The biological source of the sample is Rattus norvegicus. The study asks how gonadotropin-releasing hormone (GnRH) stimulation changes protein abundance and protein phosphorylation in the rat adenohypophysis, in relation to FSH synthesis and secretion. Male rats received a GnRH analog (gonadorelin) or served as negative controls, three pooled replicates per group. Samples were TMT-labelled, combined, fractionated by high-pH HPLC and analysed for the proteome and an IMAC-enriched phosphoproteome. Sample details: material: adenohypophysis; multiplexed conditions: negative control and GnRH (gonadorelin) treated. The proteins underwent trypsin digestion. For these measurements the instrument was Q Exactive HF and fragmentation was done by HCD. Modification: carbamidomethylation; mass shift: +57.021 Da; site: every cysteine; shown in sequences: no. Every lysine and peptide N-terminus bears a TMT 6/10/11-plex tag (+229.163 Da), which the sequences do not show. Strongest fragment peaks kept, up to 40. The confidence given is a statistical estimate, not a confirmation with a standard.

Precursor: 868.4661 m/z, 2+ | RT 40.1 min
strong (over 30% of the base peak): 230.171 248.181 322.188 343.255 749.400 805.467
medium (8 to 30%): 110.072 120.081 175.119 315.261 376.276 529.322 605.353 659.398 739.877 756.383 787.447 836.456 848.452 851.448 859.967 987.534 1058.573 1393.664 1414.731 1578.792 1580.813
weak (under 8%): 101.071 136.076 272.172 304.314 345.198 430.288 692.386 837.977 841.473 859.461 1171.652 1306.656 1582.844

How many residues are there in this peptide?
13 residues.

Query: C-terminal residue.
Residue: arginine (R).

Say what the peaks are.
- y1+, 175.119
- y2+, 322.188
- y6+, 749.400
- y11+, 1306.656
- y12+, 1393.664
- b1+, 343.255
- b2+, 430.288
- b4+, 659.398
- b5+, 787.447
- b7+, 987.534
- b8+, 1058.573
- b9+, 1171.652
- b11+, 1414.731
- b6-NH3+, 841.473
- a1+, 315.261
- p-H2O++, 859.461
- imm. Q, 101.071
- imm. F, 120.081
- whole tag, 230.171
- p-H2O++ isotope, 859.967

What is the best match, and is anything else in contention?
ISTQQAEALQDFR
Match probability: 99%

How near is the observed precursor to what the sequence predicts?
Against the calculated m/z of 868.4625, the error is +4.2 ppm.

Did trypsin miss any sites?
Count: 0.